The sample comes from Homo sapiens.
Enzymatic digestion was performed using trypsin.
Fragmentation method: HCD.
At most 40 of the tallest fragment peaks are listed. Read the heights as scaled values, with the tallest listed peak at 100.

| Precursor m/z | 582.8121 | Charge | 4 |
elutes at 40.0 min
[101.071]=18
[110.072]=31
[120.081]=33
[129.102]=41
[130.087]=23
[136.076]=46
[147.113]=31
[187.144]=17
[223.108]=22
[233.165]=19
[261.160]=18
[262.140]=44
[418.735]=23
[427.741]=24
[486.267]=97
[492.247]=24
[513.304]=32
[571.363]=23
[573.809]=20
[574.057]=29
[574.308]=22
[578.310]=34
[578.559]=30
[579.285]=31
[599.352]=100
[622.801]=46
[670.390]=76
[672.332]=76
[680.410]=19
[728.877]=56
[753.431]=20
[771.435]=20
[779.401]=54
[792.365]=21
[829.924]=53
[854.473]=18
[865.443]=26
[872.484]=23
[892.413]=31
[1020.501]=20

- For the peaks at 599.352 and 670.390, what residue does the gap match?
  The spacing comes out at 71.038. That corresponds to alanine (A), residue mass 71.037.

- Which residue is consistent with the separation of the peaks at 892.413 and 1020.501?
  For a gap of 128.088, the match is lysine (K), with residue mass 128.095.

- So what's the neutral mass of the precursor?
  It is 2327.219 Da, since (m/z − 1.00728) × 4 gives that value.

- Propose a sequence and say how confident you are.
  RLESIATTLVSHKADVDMVDK (very strong)

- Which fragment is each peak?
  147.113,y1
262.140,y2
492.247,y4
892.413,y8
1020.501,y9
579.285,y10(2+)
622.801,y11(2+)
672.332,y12(2+)
728.877,y13(2+)
779.401,y14(2+)
829.924,y15(2+)
865.443,y16(2+)
486.267,b4
599.352,b5
670.390,b6
771.435,b7
872.484,b8
129.102,y1-18
130.087,y1-17
753.431,b7-18
854.473,b8-18
427.741,b8-18(2+)
578.310,p-18(4+)
578.559,p-17(4+)
110.072,H immonium